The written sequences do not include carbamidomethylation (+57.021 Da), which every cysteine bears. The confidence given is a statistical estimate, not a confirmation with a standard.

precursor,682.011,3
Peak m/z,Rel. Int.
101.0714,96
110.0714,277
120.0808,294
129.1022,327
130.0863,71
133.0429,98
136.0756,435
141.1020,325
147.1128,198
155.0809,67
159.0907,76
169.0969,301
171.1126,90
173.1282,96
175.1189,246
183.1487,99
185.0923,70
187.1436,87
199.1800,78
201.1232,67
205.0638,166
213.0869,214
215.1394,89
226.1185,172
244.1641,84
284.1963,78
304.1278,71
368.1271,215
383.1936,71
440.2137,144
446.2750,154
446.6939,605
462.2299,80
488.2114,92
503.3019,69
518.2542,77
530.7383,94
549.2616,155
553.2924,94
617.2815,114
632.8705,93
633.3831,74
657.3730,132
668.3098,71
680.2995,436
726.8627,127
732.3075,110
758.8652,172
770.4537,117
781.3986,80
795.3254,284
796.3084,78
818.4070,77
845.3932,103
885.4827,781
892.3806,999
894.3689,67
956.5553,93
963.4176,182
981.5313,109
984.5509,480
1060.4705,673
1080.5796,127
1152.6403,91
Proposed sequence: KGFIGPGIDVPAPDMSTGER - confident
Modifications: none; Calculated monoisotopic mass: 2043.0095 Da; Intensity explained: 57%; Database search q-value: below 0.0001; Protein: Glutamate dehydrogenase 1, mitochondrial (Glud1, P26443); Protein positions: 212-231; Taxon: Mus musculus; Precursor neutral mass: 2043.011 Da; Order not fixed by the main ion series: K1-I4, P6-G7, T17-E19
Peak annotations:
120.0808 → F immonium
155.0809 → int(GP)
169.0969 → b2-NH3
171.1126 → int(IG)
175.1189 → y1
185.0923 → int(PD-CO)
213.0869 → int(PD)
383.1936 → int(PGID)
446.2750 → b4
446.6939 → y8(2+)
462.2299 → y4
503.3019 → b5
530.7383 → y10(2+)
549.2616 → y5
657.3730 → b7
680.2995 → y6
770.4537 → b8
795.3254 → y7
885.4827 → b9
892.3806 → y8
956.5553 → a10
963.4176 → y9
984.5509 → b10
1060.4705 → y10
1152.6403 → b12

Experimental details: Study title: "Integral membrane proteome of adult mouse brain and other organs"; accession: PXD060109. Source organism: Mus musculus. Experimental condition: genotype: wild type; material: lung; extract: integral membrane fraction (carbonate-extracted); time: adult. The proteins had been digested by trypsin.